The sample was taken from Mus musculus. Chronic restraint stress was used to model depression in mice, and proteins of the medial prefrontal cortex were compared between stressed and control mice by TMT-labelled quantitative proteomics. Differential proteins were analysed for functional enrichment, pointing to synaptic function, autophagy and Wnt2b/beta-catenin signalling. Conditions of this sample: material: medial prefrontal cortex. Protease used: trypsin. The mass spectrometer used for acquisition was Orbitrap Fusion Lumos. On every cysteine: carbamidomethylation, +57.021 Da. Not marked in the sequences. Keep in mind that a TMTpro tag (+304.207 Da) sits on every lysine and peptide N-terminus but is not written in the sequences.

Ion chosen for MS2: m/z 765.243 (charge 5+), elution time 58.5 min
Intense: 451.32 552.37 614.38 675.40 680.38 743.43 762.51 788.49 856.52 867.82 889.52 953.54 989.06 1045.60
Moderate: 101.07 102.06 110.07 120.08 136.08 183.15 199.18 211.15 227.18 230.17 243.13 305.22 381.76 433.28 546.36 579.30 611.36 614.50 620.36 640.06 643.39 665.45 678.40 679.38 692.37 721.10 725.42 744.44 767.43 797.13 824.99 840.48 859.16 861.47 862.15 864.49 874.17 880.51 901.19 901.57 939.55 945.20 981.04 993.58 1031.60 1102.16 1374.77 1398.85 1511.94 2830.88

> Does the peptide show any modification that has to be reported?
No, there is none to report.

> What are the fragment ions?
m/z 451.32: y1+
m/z 743.43: b10++
m/z 552.37: y2+
m/z 762.51: y4+
m/z 110.07: imm H
m/z 797.13: b15+++
m/z 305.22: cleaved tag
m/z 102.06: imm E
m/z 880.51: b5+
m/z 381.76: y4++
m/z 767.43: b4+
m/z 721.10: b13+++
m/z 665.45: y3+
m/z 120.08: imm F
m/z 620.36: b3+
m/z 640.06: b11+++
m/z 678.40: b12+++
m/z 101.07: imm Q

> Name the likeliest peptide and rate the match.
SLDFLIELLHKDQLDETVNVEPLTK
Chance of being right: 99%
Runners-up: nothing close